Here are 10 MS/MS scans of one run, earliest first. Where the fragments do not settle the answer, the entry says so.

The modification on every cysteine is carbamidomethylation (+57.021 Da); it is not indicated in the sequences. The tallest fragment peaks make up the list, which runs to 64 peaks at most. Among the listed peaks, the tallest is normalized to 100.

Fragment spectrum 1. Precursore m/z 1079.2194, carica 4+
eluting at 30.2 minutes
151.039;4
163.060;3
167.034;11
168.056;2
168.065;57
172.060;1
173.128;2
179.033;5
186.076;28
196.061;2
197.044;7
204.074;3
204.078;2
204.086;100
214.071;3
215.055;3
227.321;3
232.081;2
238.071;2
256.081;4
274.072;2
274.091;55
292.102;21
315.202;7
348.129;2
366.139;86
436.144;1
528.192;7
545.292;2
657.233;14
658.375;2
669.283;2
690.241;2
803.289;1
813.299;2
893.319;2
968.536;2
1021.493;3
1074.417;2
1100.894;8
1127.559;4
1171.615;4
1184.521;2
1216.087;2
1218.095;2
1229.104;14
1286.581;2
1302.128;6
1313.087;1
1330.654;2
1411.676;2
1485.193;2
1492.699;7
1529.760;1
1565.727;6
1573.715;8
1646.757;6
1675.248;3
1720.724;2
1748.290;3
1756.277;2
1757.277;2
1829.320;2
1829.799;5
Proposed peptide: no reliable match

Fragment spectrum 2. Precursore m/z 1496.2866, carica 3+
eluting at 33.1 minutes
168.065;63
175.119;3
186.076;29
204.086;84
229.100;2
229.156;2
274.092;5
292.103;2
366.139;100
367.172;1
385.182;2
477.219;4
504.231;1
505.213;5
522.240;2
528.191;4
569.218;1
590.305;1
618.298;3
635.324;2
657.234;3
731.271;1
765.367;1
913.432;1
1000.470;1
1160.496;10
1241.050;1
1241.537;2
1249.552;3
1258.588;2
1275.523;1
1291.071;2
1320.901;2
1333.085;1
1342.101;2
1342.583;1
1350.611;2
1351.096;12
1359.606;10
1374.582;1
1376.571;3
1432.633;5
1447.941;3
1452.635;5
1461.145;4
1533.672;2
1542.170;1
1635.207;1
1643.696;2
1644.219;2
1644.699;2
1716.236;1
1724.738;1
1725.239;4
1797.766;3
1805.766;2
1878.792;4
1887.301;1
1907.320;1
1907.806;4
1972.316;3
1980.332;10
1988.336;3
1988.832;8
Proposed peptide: QQQHLFGSNVTDCSGNFCLFR plus an N-glycan near 1972 Da; its composition is open - fairly confident
Fragment assignments:
y_1 +R	175.12
y_7	913.43
y_8 +S	1000.47
y_9 +C	1160.50
y_10 +D	1275.52
y_11 +T	1376.57
b_3 +QQQ	385.18
b_4 +H	522.24
b_5 +L	635.32
b_3-H2O	367.17
b_4-H2O	504.23
b_4-NH3	505.21
b_5-NH3	618.30
b_6-NH3	765.37
oxonium HexNAc-2H2O	168.07
oxonium HexNAc-H2O	186.08
oxonium HexNAc	204.09
oxonium HexHexNAc	366.14
oxonium Hex2HexNAc	528.19
Y1(2+)	1359.61
Y1+Fuc(2+)	1432.63
Y2(2+)	1461.15
Y3(2+)	1542.17

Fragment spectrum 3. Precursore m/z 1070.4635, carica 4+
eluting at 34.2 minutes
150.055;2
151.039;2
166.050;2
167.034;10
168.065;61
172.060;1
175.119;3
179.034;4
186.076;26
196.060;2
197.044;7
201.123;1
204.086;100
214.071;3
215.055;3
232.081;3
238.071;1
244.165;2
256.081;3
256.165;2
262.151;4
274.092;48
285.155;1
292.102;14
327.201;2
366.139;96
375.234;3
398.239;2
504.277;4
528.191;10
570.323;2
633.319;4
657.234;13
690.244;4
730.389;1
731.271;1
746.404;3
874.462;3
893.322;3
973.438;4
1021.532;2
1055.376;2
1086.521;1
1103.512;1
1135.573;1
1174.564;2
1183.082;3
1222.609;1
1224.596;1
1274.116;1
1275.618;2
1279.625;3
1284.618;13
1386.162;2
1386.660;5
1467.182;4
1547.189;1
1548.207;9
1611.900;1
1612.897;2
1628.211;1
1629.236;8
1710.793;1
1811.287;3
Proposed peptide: AALAAFNAQNN[+1913.6770]GSNFQLEEISR - fairly confident
Fragment assignments:
y_1 +R	175.12
y_2 +S	262.15
y_3 +I	375.23
y_4 +E	504.28
y_5 +E	633.32
y_6 +L	746.40
y_7 +Q	874.46
y_8 +F	1021.53
y_9 +N	1135.57
y_10 +S	1222.61
y_11 +G	1279.63
b_3 +AAL	256.17
b_4 +A	327.20
b_5 +A	398.24
b_8 +FNA	730.39
oxonium HexNAc-2H2O	168.07
oxonium HexNAc-H2O	186.08
oxonium HexNAc	204.09
oxonium NeuAc-H2O	274.09
oxonium NeuAc	292.10
oxonium HexHexNAc	366.14
oxonium Hex2HexNAc	528.19
oxonium HexHexNAcNeuAc	657.23
Y0(2+)	1183.08
Y1(2+)	1284.62
Y2(2+)	1386.16
Y3(2+)	1467.18
Y4(2+)	1548.21
Y5(2+)	1629.24
IS internal	201.12
Y2(2+)+i	1386.66

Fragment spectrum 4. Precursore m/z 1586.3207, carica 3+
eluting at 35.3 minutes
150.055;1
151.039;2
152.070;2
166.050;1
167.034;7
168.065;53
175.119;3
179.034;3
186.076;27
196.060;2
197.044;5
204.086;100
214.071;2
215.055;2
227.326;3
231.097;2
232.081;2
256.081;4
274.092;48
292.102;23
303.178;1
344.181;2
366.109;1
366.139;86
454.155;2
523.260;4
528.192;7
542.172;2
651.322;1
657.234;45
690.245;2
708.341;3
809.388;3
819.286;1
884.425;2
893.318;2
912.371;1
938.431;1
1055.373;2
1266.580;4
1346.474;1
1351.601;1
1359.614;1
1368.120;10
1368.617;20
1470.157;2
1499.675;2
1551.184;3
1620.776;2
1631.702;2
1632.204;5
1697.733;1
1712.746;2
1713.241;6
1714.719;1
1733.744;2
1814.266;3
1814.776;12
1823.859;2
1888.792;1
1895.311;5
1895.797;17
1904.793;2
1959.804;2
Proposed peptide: TELFSSSCPGGIMLNETGQGYQR carrying about 2223 Da of N-glycan of unsettled composition, taking the precursor as the M+2 isotope peak - fairly confident
Fragment assignments:
y_1 +R	175.12
y_2 +Q	303.18
y_4 +GY	523.26
y_5 +Q	651.32
y_6 +G	708.34
y_7 +T	809.39
y_8 +E	938.43
y_15	1620.78
b_2 +TE	231.10
b_3 +L	344.18
b_8	912.37
oxonium HexNAc-2H2O	168.07
oxonium HexNAc-H2O	186.08
oxonium HexNAc	204.09
oxonium HexHexNAc	366.14
oxonium Hex2HexNAc	528.19
Y0(2+)	1266.58
Y1(2+)	1368.12
Y4(2+)	1631.70
Y5(2+)	1712.75
Y1(2+)+i	1368.62
Y4(2+)+i	1632.20
Y5(2+)+i	1713.24

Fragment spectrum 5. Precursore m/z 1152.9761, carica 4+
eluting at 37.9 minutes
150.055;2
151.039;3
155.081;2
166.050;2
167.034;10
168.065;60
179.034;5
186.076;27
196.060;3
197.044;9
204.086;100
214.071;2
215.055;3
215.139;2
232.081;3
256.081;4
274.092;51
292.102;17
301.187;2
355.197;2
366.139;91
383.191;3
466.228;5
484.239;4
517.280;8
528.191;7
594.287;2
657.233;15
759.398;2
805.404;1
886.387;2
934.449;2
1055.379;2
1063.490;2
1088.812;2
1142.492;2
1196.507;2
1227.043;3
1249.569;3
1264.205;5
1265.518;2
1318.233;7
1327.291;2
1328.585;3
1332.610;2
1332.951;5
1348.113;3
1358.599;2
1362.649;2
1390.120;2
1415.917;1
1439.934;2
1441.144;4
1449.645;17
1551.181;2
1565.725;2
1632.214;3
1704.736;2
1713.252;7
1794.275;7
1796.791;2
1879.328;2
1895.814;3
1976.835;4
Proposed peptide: ELPGVCN[+1913.6770]ETMMALWEECKPCLK - fairly confident
Fragment assignments:
y_4	517.28
y_6 +CK	805.40
y_7 +E	934.45
y_8 +E	1063.49
y_9 +W	1249.57
y_10 +L	1362.65
y_20(2+)	1227.04
a_2	215.14
oxonium HexNAc-2H2O	168.07
oxonium HexNAc-H2O	186.08
oxonium HexNAc	204.09
oxonium NeuAc-H2O	274.09
oxonium NeuAc	292.10
oxonium HexHexNAc	366.14
oxonium Hex2HexNAc	528.19
oxonium HexHexNAcNeuAc	657.23
Y4(3+)	1142.49
Y5(3+)	1196.51
Y0(2+)	1348.11
Y1(2+)	1449.65
Y2(2+)	1551.18
Y3(2+)	1632.21
Y5(2+)	1794.28
PG internal	155.08

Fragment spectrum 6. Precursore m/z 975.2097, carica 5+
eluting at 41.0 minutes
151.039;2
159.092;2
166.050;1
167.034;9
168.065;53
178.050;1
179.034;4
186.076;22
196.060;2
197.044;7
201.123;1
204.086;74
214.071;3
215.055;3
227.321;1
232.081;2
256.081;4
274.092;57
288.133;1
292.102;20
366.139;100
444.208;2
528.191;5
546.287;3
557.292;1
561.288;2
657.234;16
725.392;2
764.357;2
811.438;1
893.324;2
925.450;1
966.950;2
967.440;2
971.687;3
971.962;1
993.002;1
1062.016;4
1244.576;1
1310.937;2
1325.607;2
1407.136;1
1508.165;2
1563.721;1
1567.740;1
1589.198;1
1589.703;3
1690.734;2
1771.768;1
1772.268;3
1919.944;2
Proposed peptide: unidentified

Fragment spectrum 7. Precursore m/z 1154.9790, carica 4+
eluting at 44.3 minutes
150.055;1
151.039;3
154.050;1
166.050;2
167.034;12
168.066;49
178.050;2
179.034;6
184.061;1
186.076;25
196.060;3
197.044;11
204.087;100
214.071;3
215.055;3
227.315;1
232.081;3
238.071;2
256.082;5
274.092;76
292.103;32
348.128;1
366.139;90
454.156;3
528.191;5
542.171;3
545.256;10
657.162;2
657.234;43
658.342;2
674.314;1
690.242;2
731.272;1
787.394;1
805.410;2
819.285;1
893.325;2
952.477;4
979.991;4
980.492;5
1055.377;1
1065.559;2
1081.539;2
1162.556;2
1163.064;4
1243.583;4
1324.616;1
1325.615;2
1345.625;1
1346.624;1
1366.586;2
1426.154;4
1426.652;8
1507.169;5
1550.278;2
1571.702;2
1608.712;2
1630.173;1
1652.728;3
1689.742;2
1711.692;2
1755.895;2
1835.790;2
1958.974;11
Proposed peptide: YLGN[+2861.0001]ATAIFFLPDEGK - fairly confident
Fragment assignments:
y_5	545.26
y_6 +L	658.34
y_7 +F	805.41
y_8 +F	952.48
y_9 +I	1065.56
b_7-NH3	674.31
b_8-NH3	787.39
b_10-NH3	1081.54
oxonium HexNAc-2H2O	168.07
oxonium HexNAc-H2O	186.08
oxonium HexNAc	204.09
oxonium NeuAc-H2O	274.09
oxonium NeuAc	292.10
oxonium HexHexNAc	366.14
oxonium Hex2HexNAc	528.19
oxonium HexHexNAcNeuAc	657.23
Y1(2+)	979.99
Y3(2+)	1162.56
Y4(2+)	1243.58
Y5(2+)	1324.62
Y0	1755.90
Y1	1958.97
Y1(2+)+i	980.49
Y3(2+)+i	1163.06

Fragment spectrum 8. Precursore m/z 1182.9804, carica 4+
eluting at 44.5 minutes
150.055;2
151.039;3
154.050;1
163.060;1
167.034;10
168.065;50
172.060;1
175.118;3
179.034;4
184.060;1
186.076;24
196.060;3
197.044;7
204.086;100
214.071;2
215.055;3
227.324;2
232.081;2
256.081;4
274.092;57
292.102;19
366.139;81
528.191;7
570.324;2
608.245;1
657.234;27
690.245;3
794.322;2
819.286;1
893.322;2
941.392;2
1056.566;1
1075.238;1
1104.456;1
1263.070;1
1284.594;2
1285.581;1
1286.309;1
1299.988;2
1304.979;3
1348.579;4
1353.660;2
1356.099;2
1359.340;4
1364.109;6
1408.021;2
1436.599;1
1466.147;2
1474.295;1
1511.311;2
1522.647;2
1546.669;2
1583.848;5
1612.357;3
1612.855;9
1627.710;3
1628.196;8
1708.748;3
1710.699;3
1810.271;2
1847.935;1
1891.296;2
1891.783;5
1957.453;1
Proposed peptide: QLEEFLN[+2204.7724]QSSPFYFWM[+15.9949]NGDR - fairly confident
Fragment assignments:
y_1 +R	175.12
y_5	608.25
y_6 +W	794.32
y_7 +F	941.39
y_8 +Y	1104.46
y_10 +PF	1348.58
y_12 +SS	1522.65
oxonium HexNAc-2H2O	168.07
oxonium HexNAc-H2O	186.08
oxonium HexNAc	204.09
oxonium NeuAc-H2O	274.09
oxonium NeuAc	292.10
oxonium HexHexNAc	366.14
oxonium Hex2HexNAc	528.19
oxonium HexHexNAcNeuAc	657.23
Y1(2+)	1364.11
Y3(2+)	1546.67
Y4(2+)	1627.71

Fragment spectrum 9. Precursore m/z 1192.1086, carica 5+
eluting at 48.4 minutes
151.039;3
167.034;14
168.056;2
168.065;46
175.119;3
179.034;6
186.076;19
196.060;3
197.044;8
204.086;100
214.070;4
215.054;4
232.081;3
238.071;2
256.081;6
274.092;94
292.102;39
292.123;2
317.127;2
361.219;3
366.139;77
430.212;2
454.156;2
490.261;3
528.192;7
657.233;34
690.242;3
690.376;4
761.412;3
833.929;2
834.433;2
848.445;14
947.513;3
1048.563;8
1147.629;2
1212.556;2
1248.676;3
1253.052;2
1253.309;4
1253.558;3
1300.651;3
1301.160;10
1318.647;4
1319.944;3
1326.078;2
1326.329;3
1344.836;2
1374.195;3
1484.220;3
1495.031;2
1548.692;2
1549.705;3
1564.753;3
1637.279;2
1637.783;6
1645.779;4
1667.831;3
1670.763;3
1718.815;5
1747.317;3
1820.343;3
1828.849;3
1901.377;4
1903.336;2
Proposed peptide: no confident match

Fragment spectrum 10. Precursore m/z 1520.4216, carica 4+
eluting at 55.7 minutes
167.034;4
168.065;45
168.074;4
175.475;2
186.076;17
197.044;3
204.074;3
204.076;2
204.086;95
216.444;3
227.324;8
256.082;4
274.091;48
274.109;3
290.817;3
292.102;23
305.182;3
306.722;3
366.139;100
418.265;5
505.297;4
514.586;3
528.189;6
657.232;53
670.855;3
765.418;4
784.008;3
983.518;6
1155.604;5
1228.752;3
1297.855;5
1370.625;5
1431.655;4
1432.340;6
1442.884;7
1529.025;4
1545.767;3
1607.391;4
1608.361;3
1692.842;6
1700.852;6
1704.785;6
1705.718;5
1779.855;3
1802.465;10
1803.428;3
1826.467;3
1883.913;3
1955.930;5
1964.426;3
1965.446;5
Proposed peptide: no reliable match

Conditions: The sample: material: plasma. Proteolytic enzyme: trypsin. Precursors were fragmented using HCD.